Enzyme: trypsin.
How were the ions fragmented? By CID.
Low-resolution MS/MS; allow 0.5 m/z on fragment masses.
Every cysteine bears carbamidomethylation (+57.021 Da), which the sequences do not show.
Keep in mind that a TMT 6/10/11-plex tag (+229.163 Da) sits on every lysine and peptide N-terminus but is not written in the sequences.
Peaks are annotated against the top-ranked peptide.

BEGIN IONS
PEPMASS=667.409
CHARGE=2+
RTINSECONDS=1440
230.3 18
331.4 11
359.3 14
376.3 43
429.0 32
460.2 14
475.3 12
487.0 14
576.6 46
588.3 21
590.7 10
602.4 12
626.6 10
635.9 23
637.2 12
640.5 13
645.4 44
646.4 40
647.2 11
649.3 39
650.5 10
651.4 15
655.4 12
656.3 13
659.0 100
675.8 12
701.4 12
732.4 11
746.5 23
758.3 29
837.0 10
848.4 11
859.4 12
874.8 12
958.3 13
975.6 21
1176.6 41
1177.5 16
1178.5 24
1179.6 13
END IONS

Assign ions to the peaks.
359.3 (b1 or y1-NH3) | 376.3 (y1) | 460.2 (b2) | 475.3 (y2) | 576.6 (y3) | 588.3 (b3) | 746.5 (y5) | 758.3 (b5) | 859.4 (b6) | 874.8 (y6) | 958.3 (b7) | 975.6 (y7)

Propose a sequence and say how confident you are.
ETQAVTVK (0.99)

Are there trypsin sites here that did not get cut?
No missed cleavages.

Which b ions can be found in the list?
b2, b3, b5, b6 and b7.

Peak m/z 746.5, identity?
At m/z 746.5: y5, corresponding to the last 5 residues (AVTVK), charge 1+.